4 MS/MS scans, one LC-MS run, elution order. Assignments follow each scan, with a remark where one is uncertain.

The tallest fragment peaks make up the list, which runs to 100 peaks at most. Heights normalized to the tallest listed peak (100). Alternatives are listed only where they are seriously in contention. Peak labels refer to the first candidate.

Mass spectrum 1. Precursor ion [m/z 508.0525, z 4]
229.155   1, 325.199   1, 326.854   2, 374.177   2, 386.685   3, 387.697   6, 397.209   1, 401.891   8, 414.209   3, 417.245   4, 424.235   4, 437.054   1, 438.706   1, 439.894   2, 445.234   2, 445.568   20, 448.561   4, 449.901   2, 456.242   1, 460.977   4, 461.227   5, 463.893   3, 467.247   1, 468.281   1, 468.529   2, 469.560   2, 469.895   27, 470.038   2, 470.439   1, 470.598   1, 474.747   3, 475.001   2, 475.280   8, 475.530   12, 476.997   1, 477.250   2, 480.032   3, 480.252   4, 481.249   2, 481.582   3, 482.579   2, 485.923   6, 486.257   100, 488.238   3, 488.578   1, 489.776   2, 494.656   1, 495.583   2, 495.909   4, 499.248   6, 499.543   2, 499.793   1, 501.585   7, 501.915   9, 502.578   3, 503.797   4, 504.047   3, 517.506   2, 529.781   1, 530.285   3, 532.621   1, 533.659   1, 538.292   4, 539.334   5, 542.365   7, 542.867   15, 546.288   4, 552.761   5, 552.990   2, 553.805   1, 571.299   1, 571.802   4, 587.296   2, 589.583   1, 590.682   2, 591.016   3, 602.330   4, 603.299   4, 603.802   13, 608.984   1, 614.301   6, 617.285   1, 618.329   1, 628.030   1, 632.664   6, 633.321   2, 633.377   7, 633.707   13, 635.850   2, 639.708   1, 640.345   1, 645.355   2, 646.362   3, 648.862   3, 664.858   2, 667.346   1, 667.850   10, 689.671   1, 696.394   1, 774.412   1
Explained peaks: no ion series assigned
Proposed sequence: no peptide assigned

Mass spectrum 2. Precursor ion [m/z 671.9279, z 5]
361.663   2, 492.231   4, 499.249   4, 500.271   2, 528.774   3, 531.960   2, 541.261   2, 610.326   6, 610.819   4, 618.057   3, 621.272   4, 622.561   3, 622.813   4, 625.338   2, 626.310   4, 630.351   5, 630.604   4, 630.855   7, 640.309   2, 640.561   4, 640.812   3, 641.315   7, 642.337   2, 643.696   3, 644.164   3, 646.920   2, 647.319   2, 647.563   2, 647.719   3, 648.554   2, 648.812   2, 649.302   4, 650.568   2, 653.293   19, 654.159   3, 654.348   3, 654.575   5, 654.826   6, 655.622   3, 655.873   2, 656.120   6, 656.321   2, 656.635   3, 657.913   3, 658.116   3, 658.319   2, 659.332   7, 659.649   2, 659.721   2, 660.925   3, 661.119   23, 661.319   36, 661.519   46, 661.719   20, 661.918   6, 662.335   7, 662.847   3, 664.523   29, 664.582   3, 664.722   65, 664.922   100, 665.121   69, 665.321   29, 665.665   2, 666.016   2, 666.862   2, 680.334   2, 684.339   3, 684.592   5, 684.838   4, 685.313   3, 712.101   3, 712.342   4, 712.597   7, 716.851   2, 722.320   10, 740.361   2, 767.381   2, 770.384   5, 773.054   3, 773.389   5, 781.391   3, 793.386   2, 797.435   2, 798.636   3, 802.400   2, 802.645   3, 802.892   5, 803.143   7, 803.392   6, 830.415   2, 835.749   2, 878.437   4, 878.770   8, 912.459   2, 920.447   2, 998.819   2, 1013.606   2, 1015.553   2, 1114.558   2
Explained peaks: no ion series assigned
Proposed sequence: not identified

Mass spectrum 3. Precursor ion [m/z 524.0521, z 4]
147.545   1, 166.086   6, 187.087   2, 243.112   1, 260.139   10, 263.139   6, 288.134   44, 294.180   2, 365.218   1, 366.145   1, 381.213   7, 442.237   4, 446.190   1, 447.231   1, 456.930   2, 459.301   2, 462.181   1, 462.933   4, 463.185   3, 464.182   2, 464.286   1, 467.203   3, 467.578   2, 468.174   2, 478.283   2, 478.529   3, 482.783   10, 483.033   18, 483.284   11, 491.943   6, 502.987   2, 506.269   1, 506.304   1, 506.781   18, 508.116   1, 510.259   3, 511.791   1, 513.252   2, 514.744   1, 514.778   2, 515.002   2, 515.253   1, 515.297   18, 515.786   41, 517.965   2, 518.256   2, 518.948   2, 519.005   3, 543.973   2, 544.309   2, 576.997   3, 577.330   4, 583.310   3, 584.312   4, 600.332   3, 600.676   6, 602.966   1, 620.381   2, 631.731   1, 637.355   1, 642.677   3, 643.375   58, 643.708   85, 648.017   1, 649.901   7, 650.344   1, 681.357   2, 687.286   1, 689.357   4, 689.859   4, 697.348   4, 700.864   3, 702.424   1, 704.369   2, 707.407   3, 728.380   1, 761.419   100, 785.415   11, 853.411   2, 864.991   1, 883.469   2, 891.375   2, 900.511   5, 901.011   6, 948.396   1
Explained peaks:
166.086,y_1 +F
294.180,y_2 +K
365.218,y_3 +A
464.286,y_4 +V
620.381,y_6 +GV
707.407,y_7 +S
637.355,b_12^2
462.933,b_13^3 +I
491.943,b_14^3 +S
543.973,b_16^3 +GV
864.991,b_17^2 +V
576.997,b_17^3
900.511,b_18^2 +A
600.676,b_18^3
643.375,b_19^3 +K
544.309,b_16^3+i
577.330,b_17^3+i
643.708,b_19^3+i
901.011,b_18^2+i
Proposed sequence: LHRLQGAVPAETISGVVAKF (75%)

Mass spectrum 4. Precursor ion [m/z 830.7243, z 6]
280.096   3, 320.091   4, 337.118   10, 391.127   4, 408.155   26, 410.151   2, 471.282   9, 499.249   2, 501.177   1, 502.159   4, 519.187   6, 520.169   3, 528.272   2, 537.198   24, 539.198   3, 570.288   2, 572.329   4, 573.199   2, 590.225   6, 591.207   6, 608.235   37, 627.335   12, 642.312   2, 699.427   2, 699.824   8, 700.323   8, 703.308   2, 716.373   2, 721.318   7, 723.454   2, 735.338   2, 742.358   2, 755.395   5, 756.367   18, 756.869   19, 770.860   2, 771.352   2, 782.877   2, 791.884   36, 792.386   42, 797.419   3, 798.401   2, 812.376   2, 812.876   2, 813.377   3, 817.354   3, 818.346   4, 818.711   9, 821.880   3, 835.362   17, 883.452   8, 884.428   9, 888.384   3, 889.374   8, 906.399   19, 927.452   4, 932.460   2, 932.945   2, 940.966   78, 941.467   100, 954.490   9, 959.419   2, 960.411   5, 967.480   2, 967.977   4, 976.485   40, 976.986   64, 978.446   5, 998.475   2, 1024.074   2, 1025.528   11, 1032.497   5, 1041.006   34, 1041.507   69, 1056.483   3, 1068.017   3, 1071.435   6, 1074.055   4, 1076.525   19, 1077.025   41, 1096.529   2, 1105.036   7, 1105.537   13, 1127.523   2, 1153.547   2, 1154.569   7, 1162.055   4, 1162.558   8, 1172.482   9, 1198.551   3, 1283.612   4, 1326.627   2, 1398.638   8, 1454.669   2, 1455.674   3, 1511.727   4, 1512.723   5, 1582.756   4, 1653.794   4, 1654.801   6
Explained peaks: no ion series assigned
Proposed sequence: unknown

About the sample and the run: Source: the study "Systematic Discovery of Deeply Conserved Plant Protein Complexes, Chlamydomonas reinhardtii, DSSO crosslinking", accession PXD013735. Sampled organism(s): Chlamydomonas reinhardtii. Experimental condition: run type: fraction series; strain: UTEX 90; material: whole-cell native extract; treatment: DSSO crosslinking (0.5 mM, 1 hour); extract: size exclusion chromatography fraction of native extract; fraction: SEC fraction 14. Digestion was done with chymotrypsin. Tandem mass spectra were obtained on Orbitrap Fusion Lumos by means of CID fragmentation.